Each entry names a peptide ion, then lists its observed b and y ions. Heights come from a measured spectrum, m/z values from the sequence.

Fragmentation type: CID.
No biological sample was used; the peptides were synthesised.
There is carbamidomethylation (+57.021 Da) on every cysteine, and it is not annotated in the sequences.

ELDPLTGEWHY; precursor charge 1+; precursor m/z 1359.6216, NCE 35
> 1002.468 1.00 y8
> 1178.548 0.27 b10
> 792.331 0.13 y6
> 1041.489 0.10 b9
> 855.409 0.07 b8
> 691.283 0.05 y5
> 505.219 0.05 y3
> 1117.495 0.05 y9
> 1230.579 0.02 y10
> 726.367 0.01 b7
> 669.345 0.01 b6
> 634.262 0.01 y4
> 905.415 0.01 y7
> 568.298 0.01 b5

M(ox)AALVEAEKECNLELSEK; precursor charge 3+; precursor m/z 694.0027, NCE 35
> 895.946 1.00 y15++
> 839.404 0.96 y14++
> 931.464 0.86 y16++
> 789.869 0.63 y13++
> 725.348 0.18 y12++
> 966.983 0.12 y17++
> 967.448 0.12 b17++
> 290.117 0.11 b3
> 219.080 0.11 b2
> 403.201 0.10 b4
> 502.269 0.07 b5
> 625.308 0.06 y10++
> 605.314 0.05 y5
> 476.271 0.05 y4
> 631.312 0.04 b6
> 992.472 0.04 y8
> 832.441 0.04 y7
> 831.392 0.03 b8
> 363.187 0.03 y3
> 1121.514 0.03 y9
> 718.398 0.02 y6
> 802.868 0.02 b14++
> 738.347 0.02 b13++
> 544.768 0.02 b10++
> 859.410 0.02 b15++
> 496.740 0.02 y8++
> 902.926 0.01 b16++
> 561.261 0.01 y9++
> 276.155 0.01 y2
> 959.487 0.01 b9
> 702.349 0.01 b7
> 1249.609 0.01 y10
> 1088.529 0.01 b10
> 480.247 0.01 b9++
> 359.703 0.01 y6++
> 1248.560 0.01 b11
> 1475.687 0.01 b13
> 303.161 0.01 y5++
> 1362.603 0.01 b12
> 1378.652 0.01 y11
> 1449.689 0.01 y12

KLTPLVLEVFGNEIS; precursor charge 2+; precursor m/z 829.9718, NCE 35
> 720.909 1.00 b13++
> 777.451 0.86 b14++
> 993.634 0.62 b9
> 765.378 0.56 y7
> 765.523 0.56 b7
> 652.439 0.50 b6
> 894.420 0.42 y8
> 894.566 0.42 b8
> 666.309 0.39 y6
> 1007.504 0.36 y9
> 1140.703 0.32 b10
> 1316.710 0.20 y12
> 1440.810 0.16 b13
> 343.234 0.10 b3
> 1106.573 0.09 y10
> 553.371 0.08 b5
> 1311.767 0.06 b12
> 656.387 0.05 b12++
> 519.241 0.05 y5
> 1197.724 0.05 b11
> 1417.757 0.04 y13
> 599.366 0.02 b11++
> 348.177 0.01 y3
> 242.186 0.01 b2
> 570.855 0.01 b10++
> 462.219 0.01 y4
> 1219.657 0.01 y11
> 497.321 0.01 b9++
> 383.265 0.01 b7++
> 440.287 0.01 b4
> 1553.894 0.01 b14

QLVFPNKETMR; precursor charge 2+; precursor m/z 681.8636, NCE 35
> 664.345 1.00 y5
> 875.440 0.36 y7
> 1022.509 0.28 y8
> 1188.608 0.20 b10
> 617.834 0.15 y10++
> 827.477 0.13 b7
> 561.292 0.12 y9++
> 1121.577 0.11 y9
> 1234.661 0.11 y10
> 536.250 0.09 y4
> 511.758 0.08 y8++
> 488.287 0.07 b4
> 341.218 0.06 b3
> 407.207 0.06 y3
> 242.150 0.06 b2
> 585.340 0.05 b5
> 529.287 0.05 b9++
> 438.224 0.04 y7++
> 956.520 0.04 b8
> 478.764 0.03 b8++
> 778.388 0.03 y6
> 1057.568 0.02 b9
> 414.242 0.02 b7++
> 306.159 0.01 y2

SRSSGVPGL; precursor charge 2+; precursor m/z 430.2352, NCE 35
> 574.294 1.00 b6
> 286.176 0.93 y3
> 364.688 0.04 b8++
> 336.177 0.03 b7++
> 728.369 0.03 b8
> 529.298 0.02 y6
> 331.172 0.01 b3
> 132.102 0.01 y1
> 385.245 0.01 y4
> 616.330 0.01 y7
> 418.204 0.01 b4
> 475.226 0.01 b5
> 189.123 0.01 y2
> 244.140 0.01 b2
> 671.347 0.01 b7
> 442.266 0.01 y5
> 238.117 0.01 b5++

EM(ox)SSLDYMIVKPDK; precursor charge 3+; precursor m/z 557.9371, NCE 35
> 698.363 1.00 y12++
> 654.847 0.51 y11++
> 611.331 0.49 y10++
> 699.440 0.47 y6
> 497.276 0.25 y8++
> 487.287 0.22 y4
> 657.309 0.16 b11++
> 586.356 0.10 y5
> 359.193 0.08 y3
> 277.085 0.04 b2
> 830.480 0.03 y7
> 771.881 0.03 y13++
> 679.260 0.03 b6
> 350.224 0.03 y6++
> 763.349 0.02 b13++
> 293.682 0.02 y5++
> 451.149 0.02 b4
> 554.789 0.02 y9++
> 262.140 0.01 y2
> 364.117 0.01 b3
> 842.324 0.01 b7
> 244.147 0.01 y4++
> 973.364 0.01 b8
> 564.233 0.01 b5
> 1086.448 0.01 b9
> 1313.612 0.01 b11
> 180.100 0.01 y3++

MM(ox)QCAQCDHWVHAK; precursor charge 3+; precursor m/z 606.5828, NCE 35
> 770.333 1.00 y12++
> 706.303 0.38 y11++
> 843.850 0.34 y13++
> 626.288 0.13 y10++
> 836.318 0.12 b13++
> 800.799 0.12 b12++
> 279.083 0.11 b2
> 589.696 0.10 b9++
> 590.769 0.10 y9++
> 526.740 0.08 y8++
> 389.211 0.08 y6++
> 640.357 0.05 y5
> 567.172 0.05 b4
> 407.142 0.04 b3
> 777.415 0.04 y6
> 732.270 0.02 b11++
> 355.209 0.02 y3
> 454.277 0.02 y4
> 638.209 0.02 b5
> 1052.473 0.02 y8
> 218.150 0.01 y2
> 1041.326 0.01 b8
> 766.268 0.01 b6
> 892.442 0.01 y7
> 926.299 0.01 b7
> 1463.532 0.01 b11
> 1251.569 0.01 y10
> 1180.532 0.01 y9
> 1178.385 0.01 b9
> 1364.464 0.01 b10
> 1411.599 0.01 y11

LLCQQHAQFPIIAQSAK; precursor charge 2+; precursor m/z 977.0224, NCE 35
> 827.499 1.00 y8
> 1126.546 0.91 b9
> 1173.663 0.71 y11
> 863.938 0.64 y15++
> 1310.722 0.63 y12
> 851.419 0.47 b7
> 1449.767 0.42 b12
> 504.278 0.40 y5
> 1102.625 0.40 y10
> 780.382 0.32 b6
> 617.362 0.29 y6
> 1336.683 0.29 b11
> 1520.804 0.21 b13
> 868.451 0.13 b15++
> 920.480 0.12 y16++
> 1648.863 0.11 b14
> 725.387 0.10 b12++
> 433.241 0.09 y4
> 414.253 0.09 y8++
> 643.323 0.08 b5
> 1438.780 0.07 y13
> 612.303 0.07 b10++
> 305.182 0.07 y3
> 1223.599 0.06 b10
> 668.845 0.06 b11++
> 655.864 0.06 y12++
> 387.206 0.05 b3
> 730.446 0.05 y7
> 903.970 0.05 b16++
> 979.478 0.04 b8
> 760.906 0.04 b13++
> 1566.839 0.03 y14
> 783.923 0.03 y14++
> 515.265 0.03 b4
> 719.894 0.02 y13++
> 1735.895 0.02 b15
> 563.777 0.02 b9++
> 1806.932 0.01 b16
> 1726.869 0.01 y15
> 490.243 0.01 b8++
> 551.816 0.01 y10++
> 587.335 0.01 y11++
> 974.567 0.01 y9

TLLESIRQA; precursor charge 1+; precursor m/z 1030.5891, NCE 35
> 574.331 1.00 y5
> 813.483 0.97 b7
> 941.541 0.45 b8
> 487.299 0.09 y4
> 816.457 0.08 y7
> 457.266 0.07 b4
> 544.298 0.07 b5
> 374.215 0.06 y3
> 703.373 0.06 y6
> 657.382 0.04 b6
> 929.541 0.03 y8
> 328.223 0.03 b3

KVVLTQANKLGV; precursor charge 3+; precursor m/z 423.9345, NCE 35
> 601.367 1.00 y6
> 530.330 0.68 y5
> 548.348 0.37 b10++
> 440.323 0.32 b4
> 541.371 0.28 b5
> 669.429 0.23 b6
> 472.282 0.12 y9++
> 271.189 0.12 b5++
> 175.108 0.10 y2
> 416.287 0.07 y4
> 415.740 0.06 y8++
> 288.192 0.06 y3
> 729.425 0.05 y7
> 740.466 0.03 b7
> 521.816 0.03 y10++
> 427.758 0.03 b8++
> 228.171 0.02 b2
> 571.351 0.02 y11++
> 854.509 0.01 b8
> 220.665 0.01 b4++
> 830.473 0.01 y8
> 982.604 0.01 b9
> 943.557 0.01 y9
> 1042.625 0.01 y10

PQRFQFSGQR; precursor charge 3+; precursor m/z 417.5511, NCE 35
> 513.267 1.00 y8++
> 447.231 0.71 y4
> 594.299 0.48 y5
> 329.177 0.44 b5++
> 360.199 0.40 y3
> 657.347 0.14 b5
> 382.220 0.10 b3
> 538.767 0.08 b9++
> 529.288 0.08 b4
> 175.119 0.08 y1
> 226.119 0.08 b2
> 446.227 0.07 b7++
> 265.148 0.05 b4++
> 303.178 0.04 y2
> 191.614 0.04 b3++
> 224.119 0.03 y4++
> 722.358 0.03 y6
> 804.415 0.03 b6
> 869.426 0.02 y7
> 474.738 0.02 b8++
> 435.217 0.01 y7++
> 948.469 0.01 b8
> 180.603 0.01 y3++
> 891.447 0.01 b7
> 152.092 0.01 y2++
> 1076.527 0.01 b9